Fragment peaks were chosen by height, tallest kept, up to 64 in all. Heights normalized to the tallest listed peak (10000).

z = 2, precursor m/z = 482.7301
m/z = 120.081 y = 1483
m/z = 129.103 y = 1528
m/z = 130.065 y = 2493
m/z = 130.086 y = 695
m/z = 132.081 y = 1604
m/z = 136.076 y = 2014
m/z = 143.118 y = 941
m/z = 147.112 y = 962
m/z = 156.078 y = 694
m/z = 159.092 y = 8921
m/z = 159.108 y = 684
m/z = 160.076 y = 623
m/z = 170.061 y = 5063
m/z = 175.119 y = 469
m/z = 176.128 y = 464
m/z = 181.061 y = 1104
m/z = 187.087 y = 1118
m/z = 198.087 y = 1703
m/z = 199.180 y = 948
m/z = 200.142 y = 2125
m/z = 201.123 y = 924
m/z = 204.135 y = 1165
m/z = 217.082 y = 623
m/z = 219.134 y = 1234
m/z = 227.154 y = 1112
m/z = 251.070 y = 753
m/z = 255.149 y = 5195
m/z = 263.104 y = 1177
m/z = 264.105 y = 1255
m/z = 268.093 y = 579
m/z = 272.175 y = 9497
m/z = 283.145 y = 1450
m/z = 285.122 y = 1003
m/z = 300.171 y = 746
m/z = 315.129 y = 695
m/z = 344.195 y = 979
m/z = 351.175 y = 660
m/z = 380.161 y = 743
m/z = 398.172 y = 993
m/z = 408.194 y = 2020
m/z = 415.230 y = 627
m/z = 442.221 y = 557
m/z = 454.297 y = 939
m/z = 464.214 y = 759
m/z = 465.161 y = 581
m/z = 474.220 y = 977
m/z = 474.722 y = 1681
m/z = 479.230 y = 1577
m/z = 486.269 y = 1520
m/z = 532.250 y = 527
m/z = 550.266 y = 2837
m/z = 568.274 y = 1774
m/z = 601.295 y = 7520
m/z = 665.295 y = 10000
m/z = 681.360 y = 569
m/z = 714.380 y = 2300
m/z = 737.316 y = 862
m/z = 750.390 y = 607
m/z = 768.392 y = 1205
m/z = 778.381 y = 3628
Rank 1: WLDAAGM(+15.99)GK, 99%
PTMs: oxidation on M7; Molecular formula: C42H65N11O13S; Backbone bonds with an ion: 8 of 8; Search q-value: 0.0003; Protein: DNA, SC005 (AO090005000254, Q2USX2); Protein positions: 16-24; Organism: Aspergillus oryzae; Measured neutral mass: 963.446 Da; Residues the ladder does not order: none
Annotated peaks:
* 147.112 = y1+
* 204.135 = y2+
* 351.175 = y3+
* 408.194 = y4+
* 479.230 = y5+
* 550.266 = y6+
* 665.295 = y7+
* 778.381 = y8+
* 300.171 = b2+
* 129.103 = y1-H2O+
* 130.086 = y1-NH3+
* 344.195 = y4-CH4SO+
* 415.230 = y5-CH4SO+
* 486.269 = y6-CH4SO+
* 601.295 = y7-CH4SO+
* 714.380 = y8-CH4SO+
* 272.175 = a2+
* 474.220 = prec-NH3++
* 315.129 = int DAAG
* 159.092 = imm(W)

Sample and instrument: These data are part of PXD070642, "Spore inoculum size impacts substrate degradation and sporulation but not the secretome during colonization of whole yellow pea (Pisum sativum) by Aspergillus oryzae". The study's record names Lathyrus oleraceus and Aspergillus oryzae RIB40. Conditions of this sample: material: aqueous extract of colonized pea; time: 7 days; medium: whole yellow pea (solid-state fermentation). enzyme=trypsin. The mass spectrometer used for acquisition was Orbitrap Exploris 480.